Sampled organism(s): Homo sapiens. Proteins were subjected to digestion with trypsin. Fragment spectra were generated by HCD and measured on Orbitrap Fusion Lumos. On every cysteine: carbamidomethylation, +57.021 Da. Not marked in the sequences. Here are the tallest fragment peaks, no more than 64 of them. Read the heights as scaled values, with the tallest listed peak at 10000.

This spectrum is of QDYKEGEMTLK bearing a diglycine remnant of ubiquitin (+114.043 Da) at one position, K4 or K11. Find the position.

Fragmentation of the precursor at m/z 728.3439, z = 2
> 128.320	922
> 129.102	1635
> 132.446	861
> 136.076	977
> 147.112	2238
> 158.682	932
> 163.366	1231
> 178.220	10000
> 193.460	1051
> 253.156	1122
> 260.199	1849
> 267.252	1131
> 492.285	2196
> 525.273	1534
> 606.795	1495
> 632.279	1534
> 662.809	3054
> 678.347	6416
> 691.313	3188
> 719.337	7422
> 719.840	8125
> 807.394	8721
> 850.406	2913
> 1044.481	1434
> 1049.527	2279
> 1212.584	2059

The residue carrying it is K4: QDYK(gg)EGEMTLK. y(1) at 147.112, y(6) at 678.347 and y(7) at 807.394 will fit K4 but will not fit K11.

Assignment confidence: 99%
Fragment matches: y(1) 147.112, y(2) 260.199, y(4) 492.285, y(6) 678.347, y(7) 807.394, y(8) 1049.527, y(8)++ 525.273, y(9) 1212.584, y(9)++ 606.795, y(1)-H2O 129.102, b(4)-NH3 632.279, parent-H2O++ 719.337, parent-NH3++ 719.840, Y immonium 136.076